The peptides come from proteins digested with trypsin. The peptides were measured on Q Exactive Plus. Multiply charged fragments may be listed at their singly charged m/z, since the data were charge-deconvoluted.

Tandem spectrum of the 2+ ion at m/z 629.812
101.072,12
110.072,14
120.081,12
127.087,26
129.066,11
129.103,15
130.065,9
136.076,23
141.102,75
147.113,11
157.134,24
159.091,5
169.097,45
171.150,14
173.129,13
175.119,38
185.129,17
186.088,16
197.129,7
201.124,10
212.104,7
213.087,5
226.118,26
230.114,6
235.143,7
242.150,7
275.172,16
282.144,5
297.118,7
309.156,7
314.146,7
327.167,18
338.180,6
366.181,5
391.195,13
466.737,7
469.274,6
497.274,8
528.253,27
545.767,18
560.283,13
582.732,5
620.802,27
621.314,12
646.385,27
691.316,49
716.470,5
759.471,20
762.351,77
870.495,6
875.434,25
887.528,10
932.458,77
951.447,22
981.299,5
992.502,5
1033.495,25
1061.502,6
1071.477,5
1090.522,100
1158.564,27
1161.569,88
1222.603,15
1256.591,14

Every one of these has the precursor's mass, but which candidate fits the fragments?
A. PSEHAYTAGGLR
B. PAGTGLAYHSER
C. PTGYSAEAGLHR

Candidate B. b and y ion matches: 2 for A, 16 for B and 2 for C.

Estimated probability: 99%
Annotation:
1090.52	y(10)
1161.57	y(11)
762.35	y(6)
932.46	y(8)
141.10	a(2)
691.32	y(5)
169.10	b(2)
175.12	y(1)
620.80	prec-H2O++
528.25	y(4)
226.12	b(3)
1033.50	y(9)
875.43	y(7)
157.13	internal LA-CO
136.08	imm(Y)
327.17	b(4)
545.77	y(10)++
185.13	internal LA
110.07	imm(H)
391.20	y(3)
101.07	internal AG-CO
129.07	internal AG
497.27	b(6)
242.15	internal GLA
309.16	b(4)-H2O
466.74	y(8)++
212.10	internal AGT-H2O
230.11	internal AGT
469.27	a(6)
366.18	b(5)-H2O